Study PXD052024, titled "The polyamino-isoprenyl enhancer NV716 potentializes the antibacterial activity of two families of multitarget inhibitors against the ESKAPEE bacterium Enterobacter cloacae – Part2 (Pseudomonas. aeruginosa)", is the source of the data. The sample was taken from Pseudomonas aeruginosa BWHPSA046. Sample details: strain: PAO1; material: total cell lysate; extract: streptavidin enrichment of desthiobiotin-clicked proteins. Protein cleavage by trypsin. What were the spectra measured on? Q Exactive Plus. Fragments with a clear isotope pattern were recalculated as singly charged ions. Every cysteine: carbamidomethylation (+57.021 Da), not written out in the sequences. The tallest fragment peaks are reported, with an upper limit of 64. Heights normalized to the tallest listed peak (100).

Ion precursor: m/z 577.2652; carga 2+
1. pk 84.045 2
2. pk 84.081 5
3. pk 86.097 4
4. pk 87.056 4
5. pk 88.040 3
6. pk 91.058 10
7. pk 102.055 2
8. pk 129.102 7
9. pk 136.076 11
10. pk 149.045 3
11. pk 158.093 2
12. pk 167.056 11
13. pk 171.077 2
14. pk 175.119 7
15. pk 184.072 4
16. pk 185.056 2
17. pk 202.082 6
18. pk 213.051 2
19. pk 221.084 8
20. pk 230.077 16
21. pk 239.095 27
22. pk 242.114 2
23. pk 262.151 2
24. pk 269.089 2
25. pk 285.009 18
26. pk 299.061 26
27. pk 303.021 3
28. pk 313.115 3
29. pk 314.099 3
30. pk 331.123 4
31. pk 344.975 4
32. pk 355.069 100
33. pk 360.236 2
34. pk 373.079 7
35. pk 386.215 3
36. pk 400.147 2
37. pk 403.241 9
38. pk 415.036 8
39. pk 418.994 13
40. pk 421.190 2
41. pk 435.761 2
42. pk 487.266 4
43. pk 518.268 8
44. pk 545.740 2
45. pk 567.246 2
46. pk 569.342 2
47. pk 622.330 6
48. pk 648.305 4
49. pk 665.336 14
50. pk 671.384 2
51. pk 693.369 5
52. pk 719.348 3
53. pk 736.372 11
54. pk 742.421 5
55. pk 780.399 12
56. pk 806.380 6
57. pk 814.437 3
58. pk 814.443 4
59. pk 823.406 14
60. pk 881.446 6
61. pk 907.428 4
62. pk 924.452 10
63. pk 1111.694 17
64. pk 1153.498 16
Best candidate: NDTSAFDGK(+43.01)R, 0.90
Precursor mass error: -0.1 ppm
Share of listed intensity explained: 27%
Backbone bonds with an ion: 7 of 9
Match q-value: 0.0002
Source protein: Phosphoribosylaminoimidazole-succinocarboxamide synthase (purC, Q9I4W0)
Position in protein: 30-39
Organism: Pseudomonas aeruginosa
Measured neutral mass: 1152.516 Da
Order not shown by the fragments: N1-D2, G8-K9
Fragment assignments: {"87.056": "a1", "88.040": "imm. D", "158.093": "y1-NH3", "175.119": "y1", "202.082": "a2", "213.051": "b2-NH3", "230.077": "b2", "313.115": "b3-H2O", "314.099": "b3-NH3", "331.123": "b3", "386.215": "y3-NH3", "400.147": "b4-H2O", "403.241": "y3", "518.268": "y4", "648.305": "y5-NH3", "665.336": "y5", "719.348": "y6-NH3", "736.372": "y6", "806.380": "y7-NH3", "823.406": "y7", "907.428": "y8-NH3", "924.452": "y8"}